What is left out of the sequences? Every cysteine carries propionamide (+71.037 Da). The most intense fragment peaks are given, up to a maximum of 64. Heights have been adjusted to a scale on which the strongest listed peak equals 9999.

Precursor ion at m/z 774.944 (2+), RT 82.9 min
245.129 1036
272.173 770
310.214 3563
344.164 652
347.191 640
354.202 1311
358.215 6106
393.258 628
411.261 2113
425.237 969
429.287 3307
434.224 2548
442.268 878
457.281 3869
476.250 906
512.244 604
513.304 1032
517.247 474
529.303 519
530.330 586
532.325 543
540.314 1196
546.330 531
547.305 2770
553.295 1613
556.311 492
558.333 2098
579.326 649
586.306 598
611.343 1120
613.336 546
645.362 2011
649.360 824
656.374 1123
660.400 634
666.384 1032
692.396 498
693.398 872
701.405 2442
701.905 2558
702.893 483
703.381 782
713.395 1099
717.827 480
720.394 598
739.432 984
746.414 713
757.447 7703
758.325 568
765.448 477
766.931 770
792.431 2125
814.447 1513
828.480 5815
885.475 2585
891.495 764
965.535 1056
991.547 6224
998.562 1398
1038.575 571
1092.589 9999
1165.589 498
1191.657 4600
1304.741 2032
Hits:
- FPLVTYAPIISAEK: 99%
Mods: none
Chemical formula: C75H117N15O20
Calculated mass: 1547.8599 Da
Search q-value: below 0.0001
Protein: Tubulin alpha-8 chain (TUBA8, Q9NY65)
Location: 267-280
Protein's organism: Homo sapiens
Observed mass: 1547.873 Da
Explained peaks:
b2	245.129
internal PLV	310.214
y3	347.191
b3	358.215
internal PLVT	411.261
a4	429.287
y4	434.224
b4	457.281
y5-H2O	529.303
b5-H2O	540.314
y5	547.305
b5	558.333
internal PIISAE	611.343
internal PLVTYA	645.362
y6	660.400
y13-H2O(2+)	692.396
y13(2+)	701.405
y13(2+)+i	701.905
b6-H2O	703.381
y7-H2O	739.432
y7	757.447
b7	792.431
y8	828.480
y9	991.547
y10	1092.589
y11	1191.657
y12	1304.741

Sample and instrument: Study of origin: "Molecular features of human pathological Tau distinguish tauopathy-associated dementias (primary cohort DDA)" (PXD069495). The sample was prepared from Homo sapiens. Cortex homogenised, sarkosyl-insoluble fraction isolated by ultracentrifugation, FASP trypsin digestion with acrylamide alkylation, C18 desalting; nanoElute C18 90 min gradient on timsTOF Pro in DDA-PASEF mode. The peptides result from digestion with trypsin. Measured on timsTOF Pro.